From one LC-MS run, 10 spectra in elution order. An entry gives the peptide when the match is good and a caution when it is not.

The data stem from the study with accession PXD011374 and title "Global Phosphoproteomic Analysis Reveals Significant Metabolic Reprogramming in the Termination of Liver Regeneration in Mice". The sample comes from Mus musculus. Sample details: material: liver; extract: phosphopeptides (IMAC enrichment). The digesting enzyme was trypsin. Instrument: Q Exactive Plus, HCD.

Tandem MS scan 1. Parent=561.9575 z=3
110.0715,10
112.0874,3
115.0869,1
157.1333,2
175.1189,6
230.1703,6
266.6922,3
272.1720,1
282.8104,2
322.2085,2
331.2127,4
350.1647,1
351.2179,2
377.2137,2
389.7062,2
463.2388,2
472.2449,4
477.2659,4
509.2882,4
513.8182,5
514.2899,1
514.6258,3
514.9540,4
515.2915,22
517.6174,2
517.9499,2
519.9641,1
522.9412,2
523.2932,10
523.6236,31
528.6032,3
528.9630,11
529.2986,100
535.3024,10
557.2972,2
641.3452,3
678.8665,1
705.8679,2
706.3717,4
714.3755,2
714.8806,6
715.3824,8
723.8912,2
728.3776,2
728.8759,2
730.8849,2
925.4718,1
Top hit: [+229.1629]-SRPNS[+79.9663]GDEK[+229.1629]R
Match probability: 90%
Could also be: [+229.1629]-S[+79.9663]RPNSGDEK[+229.1629]R (10%)
PTMs: a TMT 6/10/11-plex tag on the N-terminus, phosphorylation on S5 and a TMT 6/10/11-plex tag on K9; Elemental formula: C60[13C]8H117N20[15N]2O25P; Matched intensity: 43%
Explained peaks, taking the likeliest candidate: {"prec-H3PO4³⁺": 529.2986, "tag ion": 230.1703, "y1": 175.1189, "y3²⁺": 331.2127, "y2²⁺": 266.6922, "imm(R-NH3)": 112.0874, "b7-H3PO4²⁺": 463.2388, "y8-H3PO4²⁺": 557.2972, "b5-H3PO4²⁺": 377.2137, "y3-H2O²⁺": 322.2085, "b7-H3PO4": 925.4718}

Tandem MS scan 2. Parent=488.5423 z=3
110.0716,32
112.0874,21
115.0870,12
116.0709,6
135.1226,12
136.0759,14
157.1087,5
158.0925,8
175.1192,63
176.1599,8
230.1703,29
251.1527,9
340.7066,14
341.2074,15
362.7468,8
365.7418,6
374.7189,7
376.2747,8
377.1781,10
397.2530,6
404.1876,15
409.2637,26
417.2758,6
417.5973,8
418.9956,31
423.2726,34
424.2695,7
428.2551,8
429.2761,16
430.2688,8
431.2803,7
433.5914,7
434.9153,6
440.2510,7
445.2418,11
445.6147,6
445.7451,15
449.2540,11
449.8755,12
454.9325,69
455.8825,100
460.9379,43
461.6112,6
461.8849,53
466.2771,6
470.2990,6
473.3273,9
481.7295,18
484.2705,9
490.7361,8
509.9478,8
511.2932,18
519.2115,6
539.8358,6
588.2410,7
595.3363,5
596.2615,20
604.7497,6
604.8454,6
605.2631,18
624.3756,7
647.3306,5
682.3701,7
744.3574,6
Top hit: [+229.1629]-DRYNS[+79.9663]DNDR
Match probability: 99%
PTMs: a TMT 6/10/11-plex tag on the N-terminus and phosphorylation on S5; Elemental formula: C52[13C]4H88N18[15N]O25P; Matched intensity: 34%
Explained peaks: {"prec-H3PO4³⁺": 455.8825, "y1": 175.1192, "tag ion": 230.1703, "imm(R-NH3)": 112.0874, "b8-H3PO4²⁺": 596.2615, "b6-H3PO4²⁺": 481.7295, "y3": 404.1876, "imm(Y)": 136.0759, "b2-NH3": 484.2705, "b2²⁺": 251.1527, "y1-NH3": 158.0925, "y5-H3PO4": 588.2410, "y4": 519.2115, "y1-H2O": 157.1087, "b3-NH3": 647.3306}

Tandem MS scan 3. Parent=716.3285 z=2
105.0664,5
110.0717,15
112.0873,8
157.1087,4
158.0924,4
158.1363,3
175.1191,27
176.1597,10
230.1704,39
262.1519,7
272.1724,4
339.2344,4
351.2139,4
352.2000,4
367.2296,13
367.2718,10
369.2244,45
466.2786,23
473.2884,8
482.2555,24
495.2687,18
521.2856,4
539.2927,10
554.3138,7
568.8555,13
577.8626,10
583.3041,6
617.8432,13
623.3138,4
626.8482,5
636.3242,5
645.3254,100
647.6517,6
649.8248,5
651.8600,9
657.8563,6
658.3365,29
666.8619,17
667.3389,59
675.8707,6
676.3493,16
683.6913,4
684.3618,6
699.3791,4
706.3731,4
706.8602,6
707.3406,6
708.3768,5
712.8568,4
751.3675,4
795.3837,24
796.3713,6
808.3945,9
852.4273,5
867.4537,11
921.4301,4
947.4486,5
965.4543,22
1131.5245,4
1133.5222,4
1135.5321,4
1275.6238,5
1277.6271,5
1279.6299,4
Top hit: [+229.1629]-HDTPDTS[+79.9663]PPR
Match probability: 95%
PTMs: a TMT 6/10/11-plex tag on the N-terminus and phosphorylation on S7; Elemental formula: C54[13C]4H92N16[15N]O23P; Matched intensity: 42%
Explained peaks: {"prec-H3PO4²⁺": 667.3389, "y3": 369.2244, "tag ion": 230.1704, "y1": 175.1191, "b5": 795.3837, "b2": 482.2555, "b7-H3PO4": 965.4543, "imm(H)": 110.0717, "b1": 367.2296, "y5-H3PO4": 539.2927, "imm(R-NH3)": 112.0873, "b3": 583.3041, "y8-H3PO4": 852.4273, "y1-H2O": 157.1087, "y3-NH3": 352.2000, "y3-H2O": 351.2139, "y7-H3PO4": 751.3675, "y2": 272.1724, "a1": 339.2344, "y1-NH3": 158.0924}

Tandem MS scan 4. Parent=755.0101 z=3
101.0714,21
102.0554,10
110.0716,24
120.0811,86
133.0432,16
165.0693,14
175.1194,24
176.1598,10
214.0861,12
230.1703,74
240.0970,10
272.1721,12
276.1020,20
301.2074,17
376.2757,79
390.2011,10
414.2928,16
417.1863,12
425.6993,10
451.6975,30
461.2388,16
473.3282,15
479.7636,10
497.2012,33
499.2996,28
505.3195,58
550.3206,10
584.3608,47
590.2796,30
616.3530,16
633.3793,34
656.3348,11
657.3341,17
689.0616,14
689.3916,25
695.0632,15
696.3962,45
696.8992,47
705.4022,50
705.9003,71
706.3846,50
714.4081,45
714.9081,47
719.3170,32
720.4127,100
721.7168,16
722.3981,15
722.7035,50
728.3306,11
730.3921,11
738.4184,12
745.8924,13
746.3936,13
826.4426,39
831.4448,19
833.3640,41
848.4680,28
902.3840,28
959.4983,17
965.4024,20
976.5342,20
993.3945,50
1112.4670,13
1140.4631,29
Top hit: [+229.1629]-C[+57.0215]AEENC[+57.0215]FM[+15.9949]QQSQEK[+229.1629]
Match probability: 99%
PTMs: a TMT 6/10/11-plex tag on the N-terminus, carbamidomethylation on C1, carbamidomethylation on C6, oxidation on M8 and a TMT 6/10/11-plex tag on K14; Elemental formula: C86[13C]8H149N23[15N]2O33S3; Matched intensity: 46%
Explained peaks: {"y4": 720.4127, "imm(F)": 120.0811, "y1": 376.2757, "tag ion": 230.1703, "y2": 505.3195, "b6": 993.3945, "b5": 833.3640, "y3": 633.3793, "b4": 719.3170, "b3": 590.2796, "b7": 1140.4631, "y5": 848.4680, "imm(Q)": 101.0714, "y6": 976.5342, "a6": 965.4024, "y5-NH3": 831.4448, "y6-NH3": 959.4983, "imm(C(cam))": 133.0432, "y3-NH3": 616.3530, "b2": 461.2388, "a7": 1112.4670, "imm(E)": 102.0554, "y6-H2O²⁺": 479.7636, "b1": 390.2011}

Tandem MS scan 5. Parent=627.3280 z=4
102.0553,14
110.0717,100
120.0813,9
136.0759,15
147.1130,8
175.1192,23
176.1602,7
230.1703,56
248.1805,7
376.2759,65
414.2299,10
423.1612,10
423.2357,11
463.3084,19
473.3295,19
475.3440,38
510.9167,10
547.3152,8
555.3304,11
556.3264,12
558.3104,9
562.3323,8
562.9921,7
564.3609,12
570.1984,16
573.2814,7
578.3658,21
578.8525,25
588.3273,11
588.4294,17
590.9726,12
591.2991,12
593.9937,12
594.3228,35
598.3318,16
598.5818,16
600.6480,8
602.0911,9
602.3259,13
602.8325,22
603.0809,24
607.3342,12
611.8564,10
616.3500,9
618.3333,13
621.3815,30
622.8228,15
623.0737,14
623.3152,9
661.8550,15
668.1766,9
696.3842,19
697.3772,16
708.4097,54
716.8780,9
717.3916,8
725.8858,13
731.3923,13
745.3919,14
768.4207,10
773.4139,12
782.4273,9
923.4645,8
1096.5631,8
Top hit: [+229.1629]-SLPDRT[+79.9663]PFHTSLHSGTSK[+229.1629]
Match probability: 25%
Could also be: [+229.1629]-SLPDRTPFHTS[+79.9663]LHSGTSK[+229.1629] (25%); [+229.1629]-S[+79.9663]LPDRTPFHTSLHSGTSK[+229.1629] (20%); [+229.1629]-SLPDRTPFHT[+79.9663]SLHSGTSK[+229.1629] (15%)
Explained peaks, taking the likeliest candidate: {"imm(H)": 110.0717, "y1": 376.2759, "tag ion": 230.1703, "y5": 708.4097, "y4": 621.3815, "prec-H3PO4⁴⁺ M+1": 603.0809, "prec-H3PO4⁴⁺": 602.8325, "y2": 463.3084, "prec-H2O⁴⁺": 622.8228, "prec-NH3⁴⁺": 623.0737, "b11-H3PO4²⁺": 725.8858, "y3": 564.3609, "y6²⁺": 423.2357, "y6-H2O²⁺": 414.2299, "imm(F)": 120.0813, "b12-H3PO4²⁺": 782.4273}

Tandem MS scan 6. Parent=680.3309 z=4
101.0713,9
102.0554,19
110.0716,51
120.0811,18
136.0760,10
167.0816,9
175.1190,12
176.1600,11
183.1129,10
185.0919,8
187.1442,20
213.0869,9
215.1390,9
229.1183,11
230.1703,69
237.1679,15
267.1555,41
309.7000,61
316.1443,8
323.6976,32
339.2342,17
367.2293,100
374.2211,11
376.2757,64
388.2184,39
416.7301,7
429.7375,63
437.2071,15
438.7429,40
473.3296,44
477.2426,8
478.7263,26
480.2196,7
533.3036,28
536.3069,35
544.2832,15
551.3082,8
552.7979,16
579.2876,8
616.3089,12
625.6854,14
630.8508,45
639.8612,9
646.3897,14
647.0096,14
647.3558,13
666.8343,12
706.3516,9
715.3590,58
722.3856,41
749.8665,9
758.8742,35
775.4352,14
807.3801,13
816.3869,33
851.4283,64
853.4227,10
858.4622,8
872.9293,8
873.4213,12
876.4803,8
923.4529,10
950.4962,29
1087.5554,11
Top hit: [+229.1629]-HPS[+79.9663]IETLDSPTGSHVEWC[+57.0215]K[+229.1629]
Match probability: 99%
PTMs: a TMT 6/10/11-plex tag on the N-terminus, phosphorylation on S3, carbamidomethylation on C18 and a TMT 6/10/11-plex tag on K19; Elemental formula: C110[13C]8H183N28[15N]2O39PS; Matched intensity: 70%
Explained peaks: {"b1": 367.2293, "tag ion": 230.1703, "y1": 376.2757, "y4": 851.4283, "y10²⁺": 715.3590, "imm(H)": 110.0716, "b3-H3PO4²⁺": 267.1555, "y3": 722.3856, "b6-H3PO4²⁺": 438.7429, "b5-H3PO4²⁺": 388.2184, "y11²⁺": 758.8742, "y2": 536.3069, "b13²⁺": 816.3869, "b4-H3PO4²⁺": 323.6976, "y5": 950.4962, "b3-H3PO4": 533.3036, "b6-H2O²⁺": 478.7263, "TL-CO internal": 187.1442, "imm(E)": 102.0554, "a1": 339.2342, "b8-H3PO4²⁺": 552.7979, "b5²⁺": 437.2071, "b5-H3PO4": 775.4352, "b4-H3PO4": 646.3897, "b13-H2O²⁺": 807.3801, "y8²⁺": 616.3089, "y9²⁺": 666.8343, "LD internal": 229.1183, "y14²⁺": 923.4529, "y10-H2O²⁺": 706.3516, "y11-H2O²⁺": 749.8665, "SP-H2O internal": 167.0816, "TL internal": 215.1390, "y7-NH3²⁺": 579.2876, "b3²⁺": 316.1443, "y13²⁺": 872.9293, "b6-H3PO4": 876.4803, "y10³⁺": 477.2426, "SP internal": 185.0919, "PTGSH internal": 480.2196}

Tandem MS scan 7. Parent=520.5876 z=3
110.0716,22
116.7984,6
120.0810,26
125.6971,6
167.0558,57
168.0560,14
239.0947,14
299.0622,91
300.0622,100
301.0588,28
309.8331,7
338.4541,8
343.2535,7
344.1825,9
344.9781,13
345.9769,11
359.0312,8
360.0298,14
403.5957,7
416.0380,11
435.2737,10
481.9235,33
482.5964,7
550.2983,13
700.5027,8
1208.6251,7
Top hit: [+229.1629]-IFSS[+79.9663]EHDIFR
Match probability: 50%
Could also be: [+229.1629]-IFS[+79.9663]SEHDIFR (40%)
Explained peaks, taking the likeliest candidate: {"imm(F)": 120.0810, "imm(H)": 110.0716, "y4": 550.2983, "y3": 435.2737, "y5²⁺": 344.1825, "b1": 343.2535}

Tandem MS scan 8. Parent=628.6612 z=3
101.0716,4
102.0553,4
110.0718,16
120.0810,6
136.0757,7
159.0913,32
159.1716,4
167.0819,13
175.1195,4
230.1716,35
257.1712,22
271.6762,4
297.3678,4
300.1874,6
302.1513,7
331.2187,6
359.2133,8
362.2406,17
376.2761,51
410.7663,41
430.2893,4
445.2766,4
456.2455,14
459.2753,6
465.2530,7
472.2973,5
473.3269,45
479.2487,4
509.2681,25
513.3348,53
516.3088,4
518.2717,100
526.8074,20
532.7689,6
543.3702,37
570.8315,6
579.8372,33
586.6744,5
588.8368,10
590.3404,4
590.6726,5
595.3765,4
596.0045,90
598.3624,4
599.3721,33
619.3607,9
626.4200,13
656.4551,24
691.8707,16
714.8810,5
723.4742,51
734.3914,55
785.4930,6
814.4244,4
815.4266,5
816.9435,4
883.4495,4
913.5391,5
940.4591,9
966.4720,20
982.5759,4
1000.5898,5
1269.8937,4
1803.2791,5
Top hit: [+229.1629]-ELFDYS[+79.9663]PPLHK[+229.1629]
Match probability: 99%
PTMs: a TMT 6/10/11-plex tag on the N-terminus, phosphorylation on S6 and a TMT 6/10/11-plex tag on K11; Elemental formula: C80[13C]8H133N16[15N]2O25P; Matched intensity: 50%
Explained peaks: {"prec-H3PO4³⁺": 596.0045, "b4": 734.3914, "y2": 513.3348, "y1": 376.2761, "y4": 723.4742, "y5²⁺": 410.7663, "tag ion": 230.1716, "y2²⁺": 257.1712, "b6-H3PO4": 966.4720, "y7-H3PO4²⁺": 526.8074, "y4²⁺": 362.2406, "imm(H)": 110.0718, "y3": 626.4200, "b3": 619.3607, "b1": 359.2133, "imm(Y)": 136.0757, "imm(F)": 120.0810, "a1": 331.2187, "b2": 472.2973, "imm(E)": 102.0553, "y6-H3PO4²⁺": 445.2766}

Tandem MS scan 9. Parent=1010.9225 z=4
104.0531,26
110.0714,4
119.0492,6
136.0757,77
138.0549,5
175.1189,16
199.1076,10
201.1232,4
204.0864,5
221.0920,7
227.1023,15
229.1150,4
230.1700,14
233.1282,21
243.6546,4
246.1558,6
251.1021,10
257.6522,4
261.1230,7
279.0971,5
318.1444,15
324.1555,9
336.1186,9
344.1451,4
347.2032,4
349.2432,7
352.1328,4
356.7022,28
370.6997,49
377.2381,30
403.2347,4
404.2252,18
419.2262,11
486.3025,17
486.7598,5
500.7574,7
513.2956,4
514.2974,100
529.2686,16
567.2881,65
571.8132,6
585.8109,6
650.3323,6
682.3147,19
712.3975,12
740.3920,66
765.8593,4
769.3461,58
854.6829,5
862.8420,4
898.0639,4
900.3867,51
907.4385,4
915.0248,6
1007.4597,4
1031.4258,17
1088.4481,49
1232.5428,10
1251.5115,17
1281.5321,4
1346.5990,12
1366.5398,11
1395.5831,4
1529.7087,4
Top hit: [+229.1629]-FHPEPYGLEDDQRS[+79.9663]MGYDDLDYGMMSDYGTAR
Match probability: 99%
PTMs: a TMT 6/10/11-plex tag on the N-terminus and phosphorylation on S14; Elemental formula: C168[13C]4H248N42[15N]O62PS3; Matched intensity: 91%
Explained peaks: {"b2": 514.2974, "imm(Y)": 136.0757, "b4": 740.3920, "y5": 567.2881, "y7": 769.3461, "y8": 900.3867, "b4²⁺": 370.6997, "y10": 1088.4481, "b1": 377.2381, "imm(M)": 104.0531, "PY-CO internal": 233.1282, "y6": 682.3147, "y4": 404.2252, "a2": 486.3025, "y9": 1031.4258, "y11": 1251.5115, "b7²⁺": 529.2686, "y1": 175.1189, "PYG internal": 318.1444, "PE internal": 227.1023, "tag ion": 230.1700, "b21-H3PO4²⁺": 1346.5990, "a4": 712.3975, "b5²⁺": 419.2262, "y12": 1366.5398, "YD-CO internal": 251.1021, "PE-CO internal": 199.1076, "b19-H3PO4²⁺": 1232.5428, "PEP internal": 324.1555, "GYD internal": 336.1186, "b6²⁺": 500.7574, "YG internal": 221.0920, "PY internal": 261.1230, "a1": 349.2432, "b9²⁺": 650.3323, "b8²⁺": 585.8109, "y2": 246.1558, "YD internal": 279.0971, "b19³⁺": 854.6829, "imm(H)": 110.0714, "y3": 347.2032, "b2²⁺": 257.6522, "b13²⁺": 907.4385, "MGY internal": 352.1328, "b19²⁺": 1281.5321, "b15-H3PO4²⁺": 1007.4597, "b21²⁺": 1395.5831, "b11": 1529.7087, "DDL internal": 344.1451}

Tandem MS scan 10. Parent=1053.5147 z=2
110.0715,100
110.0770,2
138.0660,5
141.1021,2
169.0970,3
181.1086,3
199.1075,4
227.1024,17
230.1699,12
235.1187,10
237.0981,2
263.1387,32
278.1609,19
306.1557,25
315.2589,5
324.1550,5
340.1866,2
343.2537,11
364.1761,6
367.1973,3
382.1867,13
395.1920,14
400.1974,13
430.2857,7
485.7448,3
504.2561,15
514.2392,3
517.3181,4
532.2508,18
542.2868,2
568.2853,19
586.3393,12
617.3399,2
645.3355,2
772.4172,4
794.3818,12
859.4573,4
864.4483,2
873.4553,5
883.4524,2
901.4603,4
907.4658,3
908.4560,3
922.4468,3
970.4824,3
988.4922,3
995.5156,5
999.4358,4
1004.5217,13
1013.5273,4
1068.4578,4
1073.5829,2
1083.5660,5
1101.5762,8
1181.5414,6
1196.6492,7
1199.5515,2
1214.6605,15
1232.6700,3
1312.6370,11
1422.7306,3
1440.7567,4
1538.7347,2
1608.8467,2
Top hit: [+229.1629]-LSSS[+79.9663]WESLLPEPAHPF
Match probability: 95%
PTMs: a TMT 6/10/11-plex tag on the N-terminus and phosphorylation on S4; Elemental formula: C92[13C]4H142N20[15N]O30P; Matched intensity: 80%
Explained peaks: {"imm(H)": 110.0715, "y2": 263.1387, "PAH internal": 306.1557, "y5": 568.2853, "PEPAH internal": 532.2508, "PE internal": 227.1024, "b9-H3PO4": 1214.6605, "PEPA internal": 395.1920, "y3-H2O": 382.1867, "y3": 400.1974, "prec-H3PO4²⁺": 1004.5217, "tag ion": 230.1699, "y7": 794.3818, "b4-H3PO4": 586.3393, "b1": 343.2537, "b9": 1312.6370, "HP internal": 235.1187, "b8-H3PO4": 1101.5762, "b2": 430.2857, "b8-H2O": 1181.5414, "b14-H3PO4²⁺": 873.4553, "a1": 315.2589, "PEP internal": 324.1550, "b3": 517.3181, "b11-H3PO4": 1440.7567, "b7-H2O": 1068.4578, "b6": 999.4358, "b5-H3PO4": 772.4172, "b6-H3PO4": 901.4603, "PE-CO internal": 199.1075, "b14²⁺": 922.4468, "b7-H3PO4": 988.4922, "PA internal": 169.0970, "y8": 907.4658, "b13-H3PO4": 1608.8467, "PA-CO internal": 141.1021, "b8": 1199.5515, "b11": 1538.7347, "LPE internal": 340.1866}